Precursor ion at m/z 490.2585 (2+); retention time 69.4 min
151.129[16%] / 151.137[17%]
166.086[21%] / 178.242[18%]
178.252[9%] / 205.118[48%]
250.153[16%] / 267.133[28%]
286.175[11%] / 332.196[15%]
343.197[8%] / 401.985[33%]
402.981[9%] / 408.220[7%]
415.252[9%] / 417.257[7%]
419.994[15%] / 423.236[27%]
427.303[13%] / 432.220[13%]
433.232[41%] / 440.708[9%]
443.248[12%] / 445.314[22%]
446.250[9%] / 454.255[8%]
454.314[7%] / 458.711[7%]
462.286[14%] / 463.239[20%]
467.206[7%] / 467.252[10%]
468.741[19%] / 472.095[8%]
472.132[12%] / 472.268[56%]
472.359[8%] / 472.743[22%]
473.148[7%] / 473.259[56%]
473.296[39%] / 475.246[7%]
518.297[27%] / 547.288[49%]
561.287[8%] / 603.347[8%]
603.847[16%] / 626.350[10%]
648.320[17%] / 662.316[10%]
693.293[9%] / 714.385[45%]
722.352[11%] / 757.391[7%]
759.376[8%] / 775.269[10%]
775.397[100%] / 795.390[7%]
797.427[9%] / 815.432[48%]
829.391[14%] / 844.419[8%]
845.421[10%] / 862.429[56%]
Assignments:
| m/z | ion |
|---|---|
| 775.397 | b7 |
| 862.429 | b8 |
| 547.288 | b5 |
| 205.118 | y2 |
| 433.232 | y4 |
| 648.320 | y6 |
| 332.196 | b3 |
| 662.316 | b6 |
| 561.287 | y5 |
| 844.419 | b8-H2O |
| 757.391 | b7-H2O |
| 795.390 | y7 |
Possible sequences:
  ALFSQDISV (confidence 65%)
  ALFSGDALSV (confidence 30%)
Measured neutral mass: 978.502 Da

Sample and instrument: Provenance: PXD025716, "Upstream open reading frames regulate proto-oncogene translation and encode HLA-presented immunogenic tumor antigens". The sample was obtained from Homo sapiens. The sample: material: CD34-enriched hematopoietic progenitor cells from mobilized blood; clinical group: benign (no hematological malignancy); extract: HLA class I peptides (W6/32 immunoaffinity); method: nano-LC-MS/MS, Orbitrap Fusion Lumos, CID, positive. Which protease was used? None; the peptides were measured undigested. Fragmented by CID.